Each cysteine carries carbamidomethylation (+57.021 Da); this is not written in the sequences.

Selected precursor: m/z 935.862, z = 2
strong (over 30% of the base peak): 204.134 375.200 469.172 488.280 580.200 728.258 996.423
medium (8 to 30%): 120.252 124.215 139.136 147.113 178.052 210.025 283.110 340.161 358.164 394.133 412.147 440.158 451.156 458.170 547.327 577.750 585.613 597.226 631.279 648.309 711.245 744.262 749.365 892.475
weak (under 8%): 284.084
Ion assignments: y1 (147.113), y2 (204.134), y4 (375.200), b4-H2O (394.133), b4 (412.147), b5-H2O (451.156), b5 (469.172), y5 (488.280), b6-NH3 (580.200), b6 (597.226), y6-NH3 (631.279), y6 (648.309), b7-NH3 (711.245), b7 (728.258), y7 (749.365), y9 (996.423)
Peptide call: (-17.03)-QGENGQMM(+15.99)SCTCLGNGK
Posterior probability: 0.55
Other candidates: (-17.03)-QGENGQM(+15.99)MSCTCLGNGK, 0.40

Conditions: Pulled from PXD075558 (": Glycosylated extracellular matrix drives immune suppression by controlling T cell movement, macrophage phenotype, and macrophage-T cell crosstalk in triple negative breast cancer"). Sample organism: Homo sapiens. Proteolysis: trypsin. Analysis was carried out on Q Exactive.